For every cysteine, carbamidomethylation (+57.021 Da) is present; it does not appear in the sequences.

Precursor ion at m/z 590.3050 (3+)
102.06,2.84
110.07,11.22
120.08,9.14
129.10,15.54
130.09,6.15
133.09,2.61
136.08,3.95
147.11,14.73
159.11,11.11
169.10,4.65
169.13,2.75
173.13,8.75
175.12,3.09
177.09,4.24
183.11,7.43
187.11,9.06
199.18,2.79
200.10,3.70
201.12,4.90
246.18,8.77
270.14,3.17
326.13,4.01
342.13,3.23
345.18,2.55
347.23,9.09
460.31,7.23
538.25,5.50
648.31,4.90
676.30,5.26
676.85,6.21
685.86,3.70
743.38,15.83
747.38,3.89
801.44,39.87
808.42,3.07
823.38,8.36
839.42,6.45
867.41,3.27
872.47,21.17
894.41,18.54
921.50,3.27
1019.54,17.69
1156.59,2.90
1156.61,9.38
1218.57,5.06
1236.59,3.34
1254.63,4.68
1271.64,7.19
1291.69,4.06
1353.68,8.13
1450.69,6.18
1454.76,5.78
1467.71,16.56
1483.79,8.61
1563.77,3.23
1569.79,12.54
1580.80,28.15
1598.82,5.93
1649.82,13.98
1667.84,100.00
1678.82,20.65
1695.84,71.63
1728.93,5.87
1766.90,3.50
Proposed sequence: AQDYGVLKADEGISFR
Assignment confidence: very weak, 30%
Competing matches: TVSLLDENNVSSYLSK (very weak, 15%); none of these (weak, 55%)
Different peptides fit this precursor.
Neutral mass: 1767.893 Da
Annotation, taking the likeliest candidate: 102.06 immonium E; 120.08 immonium F; 136.08 immonium Y; 175.12 y1; 200.10 b2; 747.38 b7; 823.38 y7; 894.41 y8; 1291.69 y12; 1454.76 y13; 1569.79 y14

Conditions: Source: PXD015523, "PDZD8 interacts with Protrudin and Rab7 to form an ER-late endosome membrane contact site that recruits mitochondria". The sample under study is from Homo sapiens. The sample: strain: HCT116; material: cells; treatment: DSP crosslinking; extract: immunoprecipitation, on-bead tryptic digest. Proteolysis was carried out with trypsin. Acquired on Q Exactive Plus. Processing: isotope clusters collapsed and converted to charge 1; other peaks left as measured.